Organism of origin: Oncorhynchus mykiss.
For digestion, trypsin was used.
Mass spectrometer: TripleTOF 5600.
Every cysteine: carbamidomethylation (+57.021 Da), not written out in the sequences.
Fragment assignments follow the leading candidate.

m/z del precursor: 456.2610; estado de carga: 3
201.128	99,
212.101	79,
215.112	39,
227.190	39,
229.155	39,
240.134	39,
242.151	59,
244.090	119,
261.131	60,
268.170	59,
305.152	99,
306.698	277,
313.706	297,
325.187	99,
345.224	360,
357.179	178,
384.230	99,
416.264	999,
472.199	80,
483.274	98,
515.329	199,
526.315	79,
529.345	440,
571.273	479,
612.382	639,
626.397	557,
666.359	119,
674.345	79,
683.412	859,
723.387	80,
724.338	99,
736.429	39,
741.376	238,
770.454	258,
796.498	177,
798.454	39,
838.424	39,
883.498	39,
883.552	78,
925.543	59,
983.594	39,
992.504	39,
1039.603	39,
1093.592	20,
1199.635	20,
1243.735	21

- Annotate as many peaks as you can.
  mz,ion
215.112,y2-NH3
242.151,int ALG
244.090,int NE
313.706,y6++
345.224,y3
357.179,int INE
416.264,y4
529.345,y5
571.273,b5
626.397,y6
666.359,b6-H2O
683.412,y7
724.338,b7-NH3
741.376,b7
796.498,y8
838.424,b8
925.543,y9
1039.603,y10

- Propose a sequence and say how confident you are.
  VDINEIGPLALGR - almost certain

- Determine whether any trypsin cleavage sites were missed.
  Count: 0.

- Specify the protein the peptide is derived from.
  Globin domain-containing protein (GSONMT00058133001, A0A060YP37), residues 19 to 31 (not unique: other genes encoding it, 1).